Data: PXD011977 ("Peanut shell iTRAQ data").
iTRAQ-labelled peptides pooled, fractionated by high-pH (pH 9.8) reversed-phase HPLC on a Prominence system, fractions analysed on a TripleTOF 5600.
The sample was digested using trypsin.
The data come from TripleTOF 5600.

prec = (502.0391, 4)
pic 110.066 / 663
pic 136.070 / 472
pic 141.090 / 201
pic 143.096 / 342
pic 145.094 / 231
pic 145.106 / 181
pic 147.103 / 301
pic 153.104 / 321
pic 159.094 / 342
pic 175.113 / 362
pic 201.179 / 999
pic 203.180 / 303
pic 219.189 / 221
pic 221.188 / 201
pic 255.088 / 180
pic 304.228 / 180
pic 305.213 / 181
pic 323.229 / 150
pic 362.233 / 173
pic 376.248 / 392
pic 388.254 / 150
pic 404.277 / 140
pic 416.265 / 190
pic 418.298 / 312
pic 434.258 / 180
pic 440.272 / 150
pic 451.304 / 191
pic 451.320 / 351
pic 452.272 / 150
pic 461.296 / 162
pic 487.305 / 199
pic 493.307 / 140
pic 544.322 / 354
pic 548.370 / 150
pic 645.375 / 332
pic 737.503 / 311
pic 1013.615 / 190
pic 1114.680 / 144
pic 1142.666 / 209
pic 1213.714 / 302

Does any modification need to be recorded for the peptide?
Yes, the peptide carries an iTRAQ 8-plex tag on the N-terminus and an iTRAQ 8-plex tag on K1.

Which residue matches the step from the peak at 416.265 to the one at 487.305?
Subtraction gives 71.040, which matches the residue mass of alanine (A) (71.037).

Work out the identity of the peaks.
416.265 is y3 +LQR, 487.305 is y4 +A, 544.322 is y5 +G, 645.375 is y6 +T, 737.503 is b1 +[iTRAQ8plex]-K[iTRAQ8plex], 1013.615 is b3 +FE, 1142.666 is b4 +E, 1213.714 is b5 +A, 1114.680 is a4, 305.213 is intact tag

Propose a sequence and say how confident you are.
#1 [iTRAQ8plex]-K[iTRAQ8plex]FEEAFTGALQR (0.99)

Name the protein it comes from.
Enhancer of mRNA-decapping protein 4 WD40 repeat region domain-containing protein (Ahy_B01g051986, A0A445ANH3), residues 1250 to 1261.